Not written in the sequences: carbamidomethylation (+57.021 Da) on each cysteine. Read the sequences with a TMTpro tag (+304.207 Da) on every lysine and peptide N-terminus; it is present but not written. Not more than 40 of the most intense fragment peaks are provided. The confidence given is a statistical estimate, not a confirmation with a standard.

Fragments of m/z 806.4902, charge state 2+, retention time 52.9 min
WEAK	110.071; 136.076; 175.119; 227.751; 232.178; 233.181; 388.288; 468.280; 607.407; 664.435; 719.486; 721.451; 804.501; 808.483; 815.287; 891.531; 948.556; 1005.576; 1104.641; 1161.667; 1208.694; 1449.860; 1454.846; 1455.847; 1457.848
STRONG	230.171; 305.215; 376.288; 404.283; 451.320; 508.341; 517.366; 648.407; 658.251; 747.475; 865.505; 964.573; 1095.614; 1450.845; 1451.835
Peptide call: VIMVGSGGVGK (99%)
Mods: only the fixed ones
Molecular formula: C59[13C]14H128N14[15N]4O19S
Theoretical neutral mass: 1610.9675 Da
Error: -1.0 ppm
Share of listed intensity explained: 70%
Bonds covered: 10 of 10
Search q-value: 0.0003
Ions assigned:
- y1, 451.320
- y2, 508.341
- y3, 607.407
- y4, 664.435
- y5, 721.451
- y6, 808.483
- y7, 865.505
- y8, 964.573
- y9, 1095.614
- y10, 1208.694
- b1, 404.283
- b2, 517.366
- b3, 648.407
- b4, 747.475
- b5, 804.501
- b6, 891.531
- b7, 948.556
- b8, 1005.576
- b9, 1104.641
- b10, 1161.667
- a1, 376.288
- a4, 719.486
- whole tag, 305.215

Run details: Sampled organism(s): Homo sapiens. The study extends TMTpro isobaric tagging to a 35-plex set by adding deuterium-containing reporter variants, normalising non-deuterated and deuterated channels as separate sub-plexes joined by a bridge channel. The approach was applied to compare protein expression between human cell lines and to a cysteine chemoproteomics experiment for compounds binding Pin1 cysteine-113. Conditions of this sample: material: cells. Proteolysis: trypsin. Acquired with HCD fragmentation.